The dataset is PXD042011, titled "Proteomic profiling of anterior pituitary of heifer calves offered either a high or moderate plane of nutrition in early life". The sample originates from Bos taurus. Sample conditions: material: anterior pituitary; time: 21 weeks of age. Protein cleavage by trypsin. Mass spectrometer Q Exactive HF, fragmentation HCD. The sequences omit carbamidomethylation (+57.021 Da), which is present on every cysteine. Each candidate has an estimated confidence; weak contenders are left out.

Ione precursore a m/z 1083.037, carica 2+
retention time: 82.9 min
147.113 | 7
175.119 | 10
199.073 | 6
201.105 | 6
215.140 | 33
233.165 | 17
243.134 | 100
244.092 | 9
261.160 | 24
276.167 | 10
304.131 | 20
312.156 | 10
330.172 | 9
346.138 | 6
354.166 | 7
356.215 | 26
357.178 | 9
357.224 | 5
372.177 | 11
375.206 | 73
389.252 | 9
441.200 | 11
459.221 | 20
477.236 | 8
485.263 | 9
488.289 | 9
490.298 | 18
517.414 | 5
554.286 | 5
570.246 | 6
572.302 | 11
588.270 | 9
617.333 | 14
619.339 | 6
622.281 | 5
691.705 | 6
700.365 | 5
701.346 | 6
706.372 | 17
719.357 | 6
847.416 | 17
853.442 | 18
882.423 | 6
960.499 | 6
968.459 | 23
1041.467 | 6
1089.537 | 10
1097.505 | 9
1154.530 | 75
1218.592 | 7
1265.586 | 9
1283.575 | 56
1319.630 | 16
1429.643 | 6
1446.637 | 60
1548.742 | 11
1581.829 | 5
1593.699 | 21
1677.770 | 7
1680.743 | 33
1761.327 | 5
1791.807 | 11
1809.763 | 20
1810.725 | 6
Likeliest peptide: LFLNETQTEEITEEIPMK [0.99]
Modifications: none; Theoretical neutral mass: 2164.0610 Da; Matched intensity: 26%; Bonds covered: 13 of 17; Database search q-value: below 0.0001; Organism: Bos taurus; Measured neutral mass: 2164.059 Da; Order taken from the database: L1-F2, T6-Q7, T12-E13, P16-M17
Ions assigned:
375.206	y3
261.160	b2
233.165	a2
847.416	y7
1319.630	y11
617.333	b5
1548.742	b13
1791.807	y15
372.177	internal EEI
1089.537	y9
357.178	internal LNE
488.289	b4
1677.770	b14
354.166	internal EEI-H2O
1218.592	y10
147.113	y1
960.499	y8
701.346	b6-NH3
700.365	b6-H2O
Another precursor seems to contribute: IEIESFYEGEDFSETLTR/2 at m/z 1083.00, with y1 175.119, b2 243.134, y2 276.167, b3 356.215, y3 389.252, b4 485.263, y4 490.298, y5 619.339, y6 706.372, b6 719.357, y7 853.442, b7 882.423, y9 1097.505, y10 1154.530, y11 1283.575, y12 1446.637, y13 1593.699, y14 1680.743